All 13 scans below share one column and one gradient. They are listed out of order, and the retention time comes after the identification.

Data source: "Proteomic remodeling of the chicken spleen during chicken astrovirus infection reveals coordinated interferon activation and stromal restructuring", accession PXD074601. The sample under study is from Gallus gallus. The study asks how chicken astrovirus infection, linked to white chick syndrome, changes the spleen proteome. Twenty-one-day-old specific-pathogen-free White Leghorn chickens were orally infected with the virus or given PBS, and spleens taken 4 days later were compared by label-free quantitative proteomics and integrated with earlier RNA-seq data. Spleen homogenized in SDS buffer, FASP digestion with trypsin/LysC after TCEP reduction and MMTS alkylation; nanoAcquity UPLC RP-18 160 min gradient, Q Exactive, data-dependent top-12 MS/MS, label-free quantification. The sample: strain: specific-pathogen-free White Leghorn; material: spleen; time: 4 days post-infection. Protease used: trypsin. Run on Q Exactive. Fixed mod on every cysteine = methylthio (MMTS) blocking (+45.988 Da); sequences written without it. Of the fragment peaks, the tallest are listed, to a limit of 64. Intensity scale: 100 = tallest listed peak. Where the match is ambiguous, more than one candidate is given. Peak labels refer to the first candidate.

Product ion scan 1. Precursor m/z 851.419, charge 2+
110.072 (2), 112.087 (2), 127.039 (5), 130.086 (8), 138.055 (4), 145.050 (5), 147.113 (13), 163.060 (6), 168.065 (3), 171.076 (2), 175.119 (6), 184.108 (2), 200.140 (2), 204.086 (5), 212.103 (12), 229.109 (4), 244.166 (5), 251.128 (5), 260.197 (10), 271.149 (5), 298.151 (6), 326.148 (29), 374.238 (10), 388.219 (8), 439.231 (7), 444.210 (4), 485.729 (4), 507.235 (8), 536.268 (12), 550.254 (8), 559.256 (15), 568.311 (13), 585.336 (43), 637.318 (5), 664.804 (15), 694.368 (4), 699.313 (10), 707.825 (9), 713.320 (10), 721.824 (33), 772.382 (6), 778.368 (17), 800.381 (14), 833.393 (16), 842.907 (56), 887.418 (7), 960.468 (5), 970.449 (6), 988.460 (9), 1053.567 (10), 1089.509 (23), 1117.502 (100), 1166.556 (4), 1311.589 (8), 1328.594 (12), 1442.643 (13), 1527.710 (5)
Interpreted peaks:
y1 +K 147.11
y2 +L 260.20
y3 +N 374.24
y5 +PN 585.34
b2 +RN 271.15
b4 +HQ 536.27
b5 +T 637.32
b6 +Y 800.38
b7 +S 887.42
b7^2 444.21
b8 +T 988.46
b9 +E 1117.50
b9^2 559.26
b11 +PN 1328.59
b11^2 664.80
b12 +N 1442.64
b12^2 721.82
b13^2 +L 778.37
y1-NH3 130.09
y5-NH3 568.31
y13-H2O 1527.71
b8-H2O 970.45
b8-H2O^2 485.73
b9-H2O^2 550.25
a6 772.38
a8 960.47
a9 1089.51
parent-NH3^2 842.91
internal PN-CO 184.11
internal PN 212.10
internal PNN 326.15
internal PNNL 439.23
immonium H 110.07
immonium R-NH3 112.09
Candidates, best first:
* RNHQTYSTEPNNLK: 99%
RT: 23.1 min

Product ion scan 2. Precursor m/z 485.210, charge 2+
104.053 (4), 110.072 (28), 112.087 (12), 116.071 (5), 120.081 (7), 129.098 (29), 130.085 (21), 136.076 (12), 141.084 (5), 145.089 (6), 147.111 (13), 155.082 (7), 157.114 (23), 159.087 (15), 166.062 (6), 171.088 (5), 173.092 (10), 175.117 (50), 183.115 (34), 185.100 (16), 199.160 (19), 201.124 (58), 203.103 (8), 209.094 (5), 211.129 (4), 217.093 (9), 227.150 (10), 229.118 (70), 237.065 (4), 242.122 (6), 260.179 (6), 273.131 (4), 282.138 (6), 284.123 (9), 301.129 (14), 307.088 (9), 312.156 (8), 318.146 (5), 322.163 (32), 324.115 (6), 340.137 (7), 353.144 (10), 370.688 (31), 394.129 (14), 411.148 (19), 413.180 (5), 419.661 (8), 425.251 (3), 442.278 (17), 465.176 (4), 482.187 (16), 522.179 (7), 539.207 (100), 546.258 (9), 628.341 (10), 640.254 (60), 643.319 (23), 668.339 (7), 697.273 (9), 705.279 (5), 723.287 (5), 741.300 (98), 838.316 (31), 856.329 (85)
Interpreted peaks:
y1 +R 175.12
y2 +C 324.12
y3 +S 411.15
y4 +A 482.19
y5 +G 539.21
y6 +T 640.25
y7 +T 741.30
y8 +D 856.33
b2 +ID 229.12
y2-NH3 307.09
y5-NH3 522.18
y7-H2O 723.29
y8-H2O 838.32
y8-H2O^2 419.66
b3-H2O 312.16
a2 201.12
internal TT 203.10
immonium R-NH3 112.09
Candidates, best first:
* IDTTGASCR: 99%
RT: 36.6 min

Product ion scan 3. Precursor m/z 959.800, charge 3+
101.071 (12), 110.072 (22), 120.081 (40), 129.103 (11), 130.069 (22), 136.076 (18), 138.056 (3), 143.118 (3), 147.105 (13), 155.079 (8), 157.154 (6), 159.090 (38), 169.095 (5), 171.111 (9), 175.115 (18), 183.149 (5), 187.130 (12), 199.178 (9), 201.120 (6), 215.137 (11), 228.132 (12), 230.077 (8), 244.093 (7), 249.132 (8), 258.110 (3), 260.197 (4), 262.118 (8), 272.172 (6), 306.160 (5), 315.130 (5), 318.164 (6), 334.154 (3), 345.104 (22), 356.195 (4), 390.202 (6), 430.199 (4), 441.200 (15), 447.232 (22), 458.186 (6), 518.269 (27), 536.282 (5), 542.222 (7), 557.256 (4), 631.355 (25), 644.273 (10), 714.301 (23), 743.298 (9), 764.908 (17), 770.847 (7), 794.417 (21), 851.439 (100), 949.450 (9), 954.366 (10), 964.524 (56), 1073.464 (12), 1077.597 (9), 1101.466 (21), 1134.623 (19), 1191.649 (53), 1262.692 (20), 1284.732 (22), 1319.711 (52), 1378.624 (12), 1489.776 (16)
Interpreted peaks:
y4 447.23
y5 +A 518.27
y6 +L 631.36
y7 +Y 794.42
y8 +G 851.44
y9 +L 964.52
y11 +GL 1134.62
y12 +G 1191.65
y13 +A 1262.69
y14 +G 1319.71
b5 542.22
b7 +NS 743.30
b11 1101.47
b12^2 +W 644.27
b14-H2O^2 714.30
b15-H2O^2 770.85
a11 1073.46
internal FW-CO 306.16
internal FW 334.15
immonium Q 101.07
immonium H 110.07
immonium F 120.08
immonium Y 136.08
immonium W 159.09
Candidates, best first:
* SSHETNSGPGFWTGLGAGGLLGYLAGSQR: 99%
RT: 161.3 min

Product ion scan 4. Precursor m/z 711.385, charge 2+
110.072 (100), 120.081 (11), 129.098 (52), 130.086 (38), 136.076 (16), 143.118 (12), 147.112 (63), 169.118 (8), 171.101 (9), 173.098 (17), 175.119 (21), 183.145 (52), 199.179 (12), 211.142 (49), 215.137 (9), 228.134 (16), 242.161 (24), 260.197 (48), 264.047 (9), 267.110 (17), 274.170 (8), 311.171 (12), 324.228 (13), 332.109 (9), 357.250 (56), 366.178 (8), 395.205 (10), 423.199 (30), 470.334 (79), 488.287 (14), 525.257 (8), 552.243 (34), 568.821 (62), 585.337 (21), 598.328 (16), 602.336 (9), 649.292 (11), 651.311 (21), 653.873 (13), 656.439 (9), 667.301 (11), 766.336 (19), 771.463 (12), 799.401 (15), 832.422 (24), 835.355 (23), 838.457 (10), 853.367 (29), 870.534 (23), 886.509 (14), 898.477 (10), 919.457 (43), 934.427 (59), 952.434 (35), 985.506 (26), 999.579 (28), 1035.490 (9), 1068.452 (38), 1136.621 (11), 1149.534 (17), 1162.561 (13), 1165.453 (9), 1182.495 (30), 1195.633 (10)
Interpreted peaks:
y1 +K 147.11
y2 +L 260.20
y4 +PL 470.33
y6 +SV 656.44
y7 +D 771.46
y8 +V 870.53
y9 +E 999.58
y10 +H 1136.62
y10^2 568.82
y12^2 +GI 653.87
b4 423.20
b5 +E 552.24
b6 +V 651.31
b7 +D 766.34
b8 +S 853.37
b9 +V 952.43
b10^2 +P 525.26
b11 +L 1162.56
y1-NH3 130.09
b8-H2O 835.36
b9-H2O 934.43
a4 395.21
internal PL 211.14
internal HE 267.11
internal PLL 324.23
internal HEV 366.18
immonium H 110.07
Candidates, best first:
* DGIHEVDSVPLLK: 99%
Likely also present: AGLNCSTENMPIK (2+), giving y3 357.25, y4 488.29, y5 602.34, y7 832.42, y8 919.46, y9 1068.45, y10 1182.50
RT: 88.2 min

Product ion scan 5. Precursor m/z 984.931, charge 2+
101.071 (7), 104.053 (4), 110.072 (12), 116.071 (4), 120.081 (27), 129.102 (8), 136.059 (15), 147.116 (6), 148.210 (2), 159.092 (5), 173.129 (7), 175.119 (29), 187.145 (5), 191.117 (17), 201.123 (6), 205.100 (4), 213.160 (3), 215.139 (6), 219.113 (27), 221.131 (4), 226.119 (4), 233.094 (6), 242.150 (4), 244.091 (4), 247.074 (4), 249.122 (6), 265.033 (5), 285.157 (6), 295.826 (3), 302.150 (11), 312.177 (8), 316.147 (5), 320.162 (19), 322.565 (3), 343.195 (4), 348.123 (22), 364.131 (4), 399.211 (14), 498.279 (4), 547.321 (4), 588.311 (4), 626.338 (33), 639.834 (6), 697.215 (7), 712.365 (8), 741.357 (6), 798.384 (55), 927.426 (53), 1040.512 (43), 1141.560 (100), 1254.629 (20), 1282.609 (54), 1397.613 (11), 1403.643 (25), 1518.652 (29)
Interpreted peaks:
y1 +R 175.12
y2 +H 312.18
y3 +S 399.21
y4 +V 498.28
y5 +Q 626.34
y6 +D 741.36
y7 +G 798.38
y8 +E 927.43
y9 +L 1040.51
y10 +T 1141.56
y12 +CI 1403.64
y13 +D 1518.65
b2 +AF 219.11
b3 +T 320.16
b3-H2O 302.15
b6-H2O 697.22
a2 191.12
internal IT-CO 187.15
internal TM-CO 205.10
internal IT 215.14
internal FT-CO 221.13
internal TM 233.09
internal DQ 244.09
internal MD 247.07
internal FT 249.12
internal DC 265.03
internal TMD 348.12
immonium Q 101.07
immonium M 104.05
immonium H 110.07
immonium F 120.08
Candidates, best first:
* AFTMDCITLEGDQVSHR: 99%
RT: 118.6 min

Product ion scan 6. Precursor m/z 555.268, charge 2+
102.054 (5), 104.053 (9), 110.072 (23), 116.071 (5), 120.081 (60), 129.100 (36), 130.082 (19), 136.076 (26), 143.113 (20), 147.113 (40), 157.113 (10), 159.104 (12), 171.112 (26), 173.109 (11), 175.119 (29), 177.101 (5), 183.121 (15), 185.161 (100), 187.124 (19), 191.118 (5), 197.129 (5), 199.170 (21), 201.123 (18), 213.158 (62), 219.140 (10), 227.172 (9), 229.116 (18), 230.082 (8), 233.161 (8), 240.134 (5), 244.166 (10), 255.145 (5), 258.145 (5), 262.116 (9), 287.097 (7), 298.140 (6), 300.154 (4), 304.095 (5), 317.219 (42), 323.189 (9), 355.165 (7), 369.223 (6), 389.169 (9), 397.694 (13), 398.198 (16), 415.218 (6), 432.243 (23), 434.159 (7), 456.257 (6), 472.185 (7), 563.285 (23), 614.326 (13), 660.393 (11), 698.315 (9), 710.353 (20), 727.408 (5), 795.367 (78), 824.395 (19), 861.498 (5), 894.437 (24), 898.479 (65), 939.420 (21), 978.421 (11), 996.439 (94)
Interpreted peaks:
y1 +K 147.11
y3 +GL 317.22
y4 +D 432.24
y5 +M 563.29
y6 +F 710.35
y7 +N 824.40
y8 +D 939.42
y9 +G 996.44
b2 +IG 171.11
y4-NH3 415.22
y9-H2O 978.42
a3 258.15
internal GDN 287.10
internal MDG 304.10
immonium M 104.05
immonium F 120.08
Candidates, best first:
* IGDNFMDGLK: 99%
RT: 90.4 min

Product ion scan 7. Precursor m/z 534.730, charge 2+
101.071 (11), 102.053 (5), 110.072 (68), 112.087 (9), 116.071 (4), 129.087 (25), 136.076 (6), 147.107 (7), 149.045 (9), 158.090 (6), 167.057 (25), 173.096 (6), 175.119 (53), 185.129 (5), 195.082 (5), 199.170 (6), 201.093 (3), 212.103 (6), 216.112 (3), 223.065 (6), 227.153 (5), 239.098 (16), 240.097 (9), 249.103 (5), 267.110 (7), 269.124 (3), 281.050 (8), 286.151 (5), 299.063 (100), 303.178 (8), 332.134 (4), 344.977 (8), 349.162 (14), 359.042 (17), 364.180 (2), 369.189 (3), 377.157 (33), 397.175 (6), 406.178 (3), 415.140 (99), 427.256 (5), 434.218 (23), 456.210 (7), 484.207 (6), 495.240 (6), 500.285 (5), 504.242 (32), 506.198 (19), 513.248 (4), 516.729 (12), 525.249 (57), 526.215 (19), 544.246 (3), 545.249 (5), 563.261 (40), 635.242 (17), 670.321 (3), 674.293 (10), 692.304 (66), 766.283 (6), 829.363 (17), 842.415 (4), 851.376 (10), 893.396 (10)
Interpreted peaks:
y1 +R 175.12
y2 +Q 303.18
y3 +M 434.22
y4 +E 563.26
y5 +E 692.30
y6 +H 829.36
b2 +[Gln->pyro-Glu]-QQ 240.10
b3 +H 377.16
b4 +E 506.20
b5 +E 635.24
b6 +M 766.28
y1-NH3 158.09
y2-NH3 286.15
y4-H2O 545.25
y5-H2O 674.29
y6-H2O^2 406.18
a2 212.10
a3 349.16
parent-NH3^2 526.22
internal HE 267.11
immonium Q 101.07
immonium H 110.07
immonium R-NH3 112.09
Candidates, best first:
* [Gln->pyro-Glu]-QQHEEMQR: 99%
RT: 19.3 min

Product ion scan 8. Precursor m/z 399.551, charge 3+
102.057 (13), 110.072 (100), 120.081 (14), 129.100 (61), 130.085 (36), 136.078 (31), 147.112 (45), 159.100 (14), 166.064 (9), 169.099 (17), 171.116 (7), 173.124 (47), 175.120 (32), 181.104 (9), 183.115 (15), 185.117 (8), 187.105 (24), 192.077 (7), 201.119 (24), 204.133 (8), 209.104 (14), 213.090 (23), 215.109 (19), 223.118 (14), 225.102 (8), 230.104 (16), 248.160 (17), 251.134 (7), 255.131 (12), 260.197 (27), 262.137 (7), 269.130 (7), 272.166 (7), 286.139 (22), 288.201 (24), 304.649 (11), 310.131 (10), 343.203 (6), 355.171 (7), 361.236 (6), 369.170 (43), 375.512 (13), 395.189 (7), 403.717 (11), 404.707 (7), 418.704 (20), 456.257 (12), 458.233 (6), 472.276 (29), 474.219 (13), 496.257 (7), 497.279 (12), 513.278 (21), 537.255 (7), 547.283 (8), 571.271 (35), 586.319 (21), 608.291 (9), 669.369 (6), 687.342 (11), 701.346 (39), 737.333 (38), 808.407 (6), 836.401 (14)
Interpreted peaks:
y1 +K 147.11
y2 +T 248.16
b5 537.26
b5^2 269.13
b6 +A 608.29
b6^2 304.65
b7 +E 737.33
b7^2 369.17
b8 +V 836.40
b8^2 418.70
y1-NH3 130.09
a8 808.41
immonium H 110.07
Candidates, best first:
* HRDGAAEVLTK: 99%
RT: 23.5 min

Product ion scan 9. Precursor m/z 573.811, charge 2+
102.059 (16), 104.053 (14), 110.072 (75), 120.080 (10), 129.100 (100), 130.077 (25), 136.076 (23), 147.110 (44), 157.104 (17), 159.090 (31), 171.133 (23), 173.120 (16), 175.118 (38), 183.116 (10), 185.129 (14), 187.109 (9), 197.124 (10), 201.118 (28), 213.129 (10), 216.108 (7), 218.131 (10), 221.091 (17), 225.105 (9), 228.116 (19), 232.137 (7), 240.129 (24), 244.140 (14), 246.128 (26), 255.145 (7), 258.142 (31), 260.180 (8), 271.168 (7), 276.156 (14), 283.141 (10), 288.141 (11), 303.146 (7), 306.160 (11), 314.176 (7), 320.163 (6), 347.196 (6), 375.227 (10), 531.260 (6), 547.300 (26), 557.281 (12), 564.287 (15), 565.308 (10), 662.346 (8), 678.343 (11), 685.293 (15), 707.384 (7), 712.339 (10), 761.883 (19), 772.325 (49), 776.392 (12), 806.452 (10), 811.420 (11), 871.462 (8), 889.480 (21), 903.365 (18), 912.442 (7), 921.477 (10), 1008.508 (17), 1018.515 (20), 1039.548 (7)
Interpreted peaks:
y1 +K 147.11
y2 +E 276.16
y3 +V 375.23
y5 +TW 662.35
y6 +N 776.39
y7 +I 889.48
y8 +E 1018.52
b2 +KE 258.14
b7 871.46
parent-NH3^2 565.31
immonium W 159.09
Candidates, best first:
* KEINTWVEK: 99%
RT: 40.5 min

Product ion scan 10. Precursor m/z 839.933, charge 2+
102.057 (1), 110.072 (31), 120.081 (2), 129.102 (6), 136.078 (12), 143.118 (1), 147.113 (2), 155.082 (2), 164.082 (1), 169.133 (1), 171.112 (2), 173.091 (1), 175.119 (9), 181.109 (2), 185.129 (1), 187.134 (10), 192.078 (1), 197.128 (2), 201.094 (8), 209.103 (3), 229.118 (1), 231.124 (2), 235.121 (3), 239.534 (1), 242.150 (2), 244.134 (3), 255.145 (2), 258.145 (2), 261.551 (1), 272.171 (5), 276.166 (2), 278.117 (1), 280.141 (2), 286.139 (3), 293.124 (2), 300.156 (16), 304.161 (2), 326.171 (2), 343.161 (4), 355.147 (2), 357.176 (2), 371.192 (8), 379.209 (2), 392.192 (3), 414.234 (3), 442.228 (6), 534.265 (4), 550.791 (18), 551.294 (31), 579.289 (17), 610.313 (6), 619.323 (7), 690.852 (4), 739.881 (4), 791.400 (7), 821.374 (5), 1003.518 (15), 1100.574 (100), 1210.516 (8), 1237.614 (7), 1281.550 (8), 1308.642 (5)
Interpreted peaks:
y1 +R 175.12
y2 +P 272.17
y9 1003.52
y10 +P 1100.57
y10^2 550.79
y11 +H 1237.61
y11^2 619.32
y14^2 +VAA 739.88
b3 +AEV 300.16
b4 +A 371.19
b5 +A 442.23
b6 +H 579.29
b13 1308.64
y2-NH3 255.15
y11-H2O^2 610.31
a2 173.09
a5 414.23
a6 551.29
internal VA-CO 143.12
internal PV-CO 169.13
internal VA 171.11
internal AH-CO 181.11
internal PV 197.13
internal AH 209.10
internal EV 229.12
internal HP 235.12
internal VAA 242.15
internal AAH 280.14
internal VEG 286.14
internal PVE 326.17
internal VAAH 379.21
immonium H 110.07
immonium Y 136.08
Candidates, best first:
* AEVAAHPPVEGSYVPR: 99%
RT: 56.5 min

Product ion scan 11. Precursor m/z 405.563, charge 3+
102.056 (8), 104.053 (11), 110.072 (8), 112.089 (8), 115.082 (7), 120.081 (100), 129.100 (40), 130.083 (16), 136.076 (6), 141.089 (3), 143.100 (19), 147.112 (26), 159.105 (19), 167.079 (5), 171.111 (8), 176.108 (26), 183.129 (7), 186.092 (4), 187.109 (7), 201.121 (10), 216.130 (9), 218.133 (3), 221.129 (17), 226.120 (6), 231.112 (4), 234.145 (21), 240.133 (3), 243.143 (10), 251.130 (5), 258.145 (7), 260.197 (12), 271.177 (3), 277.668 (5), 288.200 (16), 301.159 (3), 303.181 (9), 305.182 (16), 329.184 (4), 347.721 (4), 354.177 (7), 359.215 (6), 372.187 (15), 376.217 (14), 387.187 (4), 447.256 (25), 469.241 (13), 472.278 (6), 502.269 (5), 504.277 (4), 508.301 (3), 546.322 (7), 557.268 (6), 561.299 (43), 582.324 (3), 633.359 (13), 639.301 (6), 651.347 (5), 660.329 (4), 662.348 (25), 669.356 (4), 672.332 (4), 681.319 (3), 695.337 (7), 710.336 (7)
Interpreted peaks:
y1 +K 147.11
y2 +S 234.15
y3 +A 305.18
y4 +A 376.22
y5 +A 447.26
y6 +V 546.32
y7 +S 633.36
b2 +NK 243.14
b3 +E 372.19
b4 +P 469.24
b5 +I 582.32
b6 +S 669.36
y2-H2O 216.13
b2-NH3 226.12
b3-H2O 354.18
b6-H2O 651.35
internal SVA-H2O 240.13
internal SVA 258.15
internal SVAA 329.18
immonium E 102.06
Candidates, best first:
* NKEPISVAAASK: 99%
RT: 31.6 min

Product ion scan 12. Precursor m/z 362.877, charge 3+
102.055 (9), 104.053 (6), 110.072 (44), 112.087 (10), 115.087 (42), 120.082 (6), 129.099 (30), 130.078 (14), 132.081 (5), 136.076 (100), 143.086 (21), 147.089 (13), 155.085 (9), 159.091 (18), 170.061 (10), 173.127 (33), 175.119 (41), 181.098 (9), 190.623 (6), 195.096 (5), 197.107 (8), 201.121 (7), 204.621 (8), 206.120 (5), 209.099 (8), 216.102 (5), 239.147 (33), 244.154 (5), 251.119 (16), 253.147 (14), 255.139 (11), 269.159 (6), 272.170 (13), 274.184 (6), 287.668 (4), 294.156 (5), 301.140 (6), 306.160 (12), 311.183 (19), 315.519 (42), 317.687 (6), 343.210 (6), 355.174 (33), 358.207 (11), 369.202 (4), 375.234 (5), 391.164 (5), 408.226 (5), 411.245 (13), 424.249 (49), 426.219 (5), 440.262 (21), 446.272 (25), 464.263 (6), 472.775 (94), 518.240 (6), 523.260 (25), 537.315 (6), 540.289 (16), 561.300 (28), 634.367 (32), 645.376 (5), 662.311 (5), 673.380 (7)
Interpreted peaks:
y1 +R 175.12
y2 +P 272.17
y3 +A 343.21
y4 +P 440.26
y5 +P 537.32
y5^2 269.16
y6 +P 634.37
y6^2 317.69
y8^2 +GR 424.25
y9^2 +P 472.78
y9^3 315.52
b9^2 408.23
y9-NH3^2 464.26
a2 115.09
internal PGR 311.18
immonium R-NH3 112.09
Candidates, best first:
* AAPGRPPPAPR: 99%
RT: 21.7 min

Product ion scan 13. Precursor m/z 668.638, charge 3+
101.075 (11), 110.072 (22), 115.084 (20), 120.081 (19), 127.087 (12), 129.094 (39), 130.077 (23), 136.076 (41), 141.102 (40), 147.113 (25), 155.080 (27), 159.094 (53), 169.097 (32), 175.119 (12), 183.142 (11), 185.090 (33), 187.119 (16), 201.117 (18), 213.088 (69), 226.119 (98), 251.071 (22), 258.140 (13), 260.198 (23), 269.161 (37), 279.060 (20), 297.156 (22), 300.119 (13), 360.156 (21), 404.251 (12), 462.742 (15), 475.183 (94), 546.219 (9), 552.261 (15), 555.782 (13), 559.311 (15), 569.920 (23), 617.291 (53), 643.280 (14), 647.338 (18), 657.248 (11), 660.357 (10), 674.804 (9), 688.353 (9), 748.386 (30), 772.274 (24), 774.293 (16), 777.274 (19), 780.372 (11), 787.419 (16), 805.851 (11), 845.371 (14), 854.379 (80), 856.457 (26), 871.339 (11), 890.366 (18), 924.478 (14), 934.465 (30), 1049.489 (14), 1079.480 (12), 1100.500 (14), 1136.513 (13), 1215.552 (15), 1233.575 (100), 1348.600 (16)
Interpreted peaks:
y1 +K 147.11
y3 +KE 404.25
y5 +NE 647.34
y6 +T 748.39
y7 +W 934.47
y8 +D 1049.49
y9 +S 1136.51
y10 +P 1233.58
y10^2 617.29
y11 +D 1348.60
y11^2 674.80
y13^2 +DF 805.85
y14^2 +P 854.38
b3 +AGP 226.12
b4 +A 297.16
y14-H2O^2 845.37
a4 269.16
internal DPS 300.12
internal PDF 360.16
internal PDFD 475.18
immonium F 120.08
immonium W 159.09
Candidates, best first:
* AGPAPDFDPSDWTNEKEK: 99%
RT: 91.2 min